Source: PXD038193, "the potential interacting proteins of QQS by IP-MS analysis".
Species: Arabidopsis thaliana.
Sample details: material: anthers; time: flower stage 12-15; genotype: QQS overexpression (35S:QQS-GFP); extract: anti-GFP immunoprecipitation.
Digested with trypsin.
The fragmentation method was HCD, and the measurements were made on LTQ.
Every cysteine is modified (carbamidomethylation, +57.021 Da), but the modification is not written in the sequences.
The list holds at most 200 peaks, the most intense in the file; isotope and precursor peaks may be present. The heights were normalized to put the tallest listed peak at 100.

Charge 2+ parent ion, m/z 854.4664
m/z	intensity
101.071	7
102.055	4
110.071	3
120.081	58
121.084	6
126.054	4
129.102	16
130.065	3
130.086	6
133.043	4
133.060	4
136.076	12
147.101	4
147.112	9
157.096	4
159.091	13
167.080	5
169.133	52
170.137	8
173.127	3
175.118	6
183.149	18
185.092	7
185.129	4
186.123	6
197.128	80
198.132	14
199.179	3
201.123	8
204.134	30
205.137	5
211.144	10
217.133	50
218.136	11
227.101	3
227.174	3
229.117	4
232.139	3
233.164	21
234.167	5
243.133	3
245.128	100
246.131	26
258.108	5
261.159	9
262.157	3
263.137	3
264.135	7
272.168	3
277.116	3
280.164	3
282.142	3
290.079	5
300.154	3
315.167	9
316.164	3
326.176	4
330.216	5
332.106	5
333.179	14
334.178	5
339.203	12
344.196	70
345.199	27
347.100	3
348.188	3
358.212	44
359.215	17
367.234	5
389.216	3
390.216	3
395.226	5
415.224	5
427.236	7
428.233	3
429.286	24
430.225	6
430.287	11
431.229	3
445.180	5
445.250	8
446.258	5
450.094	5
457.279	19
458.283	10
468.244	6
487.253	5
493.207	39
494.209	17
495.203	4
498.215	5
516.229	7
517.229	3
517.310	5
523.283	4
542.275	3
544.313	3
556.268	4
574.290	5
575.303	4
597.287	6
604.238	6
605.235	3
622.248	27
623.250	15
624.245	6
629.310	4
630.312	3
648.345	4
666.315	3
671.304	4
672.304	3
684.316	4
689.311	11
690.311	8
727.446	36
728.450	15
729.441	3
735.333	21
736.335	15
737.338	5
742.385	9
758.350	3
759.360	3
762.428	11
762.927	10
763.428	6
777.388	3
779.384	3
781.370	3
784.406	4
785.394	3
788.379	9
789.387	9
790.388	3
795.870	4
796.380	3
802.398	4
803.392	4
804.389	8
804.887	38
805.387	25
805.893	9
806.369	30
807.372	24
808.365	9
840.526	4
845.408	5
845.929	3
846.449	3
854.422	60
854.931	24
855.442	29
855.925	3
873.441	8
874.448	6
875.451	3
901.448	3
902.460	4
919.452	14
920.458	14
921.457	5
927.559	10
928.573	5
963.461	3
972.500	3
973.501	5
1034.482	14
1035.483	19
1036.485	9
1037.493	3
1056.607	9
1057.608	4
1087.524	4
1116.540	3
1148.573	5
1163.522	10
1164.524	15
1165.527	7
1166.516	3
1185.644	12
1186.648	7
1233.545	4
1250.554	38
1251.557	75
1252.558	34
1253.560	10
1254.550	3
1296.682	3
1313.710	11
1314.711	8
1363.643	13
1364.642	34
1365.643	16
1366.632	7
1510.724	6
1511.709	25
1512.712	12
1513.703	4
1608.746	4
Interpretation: PSPIQEESIPIALTGR
Posterior probability: 90%
Chemical formula: C75H126N20O25 | Bonds covered: 11 of 15 | Measured neutral mass: 1706.918 Da | Residues whose order the peaks leave open: P1-S2, P10-I11, A12-T14
Assignments:
- y7, 727.446
- y7 13C, 728.450
- y11, 1185.644
- y12, 1313.710
- y14++, 762.428
- y14++ 13C, 762.927
- y9, 927.559
- y10, 1056.607
- y12 13C, 1314.711
- b2, 185.092
- y11 13C, 1186.648
- b3-H2O, 264.135
- immonium Q, 101.071
- y1, 175.118
- y14++ 13C2, 763.428
- b4, 395.226
- y5, 517.310
- a4, 367.234
- b2-H2O, 167.080
- a2, 157.096
- y10 13C, 1057.608
- b5, 523.283
- y12-H2O++, 648.345
- y8, 840.526
- immonium E, 102.055
- y2, 232.139
- y12-NH3, 1296.682
- b7, 781.370
- b3, 282.142
- y3-NH3, 316.164
- b9-H2O, 963.461